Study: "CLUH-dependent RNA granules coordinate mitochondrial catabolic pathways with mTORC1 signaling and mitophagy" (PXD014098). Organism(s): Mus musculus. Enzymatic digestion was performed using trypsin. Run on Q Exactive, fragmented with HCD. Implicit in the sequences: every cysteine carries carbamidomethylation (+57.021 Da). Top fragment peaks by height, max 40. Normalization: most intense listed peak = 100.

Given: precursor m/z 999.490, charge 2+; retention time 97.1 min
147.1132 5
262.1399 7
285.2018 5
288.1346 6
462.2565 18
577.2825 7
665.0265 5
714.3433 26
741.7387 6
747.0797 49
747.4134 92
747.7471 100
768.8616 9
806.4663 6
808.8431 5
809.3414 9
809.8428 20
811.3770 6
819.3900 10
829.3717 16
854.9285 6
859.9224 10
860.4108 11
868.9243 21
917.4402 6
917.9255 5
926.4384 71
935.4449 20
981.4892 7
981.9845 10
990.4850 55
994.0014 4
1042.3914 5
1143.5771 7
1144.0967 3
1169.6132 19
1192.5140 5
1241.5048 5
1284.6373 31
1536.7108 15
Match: KRGFAFVTFDDHDTVDK
P(correct): 0.99
Next best: none
Modifications: none | Chemical formula: C90H132N24O28 | Cleavages seen: 10 of 16 | Order not fixed by the main ion series: G3-V7, T8-D10
Labelled peaks: b_16++ at 926.4384, prec-H2O++ at 990.4850, b_11 at 1284.6373, y_6 at 714.3433, b_15++ at 868.9243, y_16++ at 935.4449, b_10 at 1169.6132, y_4 at 462.2565, y_7 at 829.3717, b_15-NH3++ at 860.4108, b_15-H2O++ at 859.9224, b_14++ at 819.3900, b_13++ at 768.8616, y_5 at 577.2825, y_2 at 262.1399, b_16-H2O++ at 917.4402, b_7 at 806.4663, y_10 at 1192.5140, b_16-NH3++ at 917.9255, b_2 at 285.2018, y_1 at 147.1132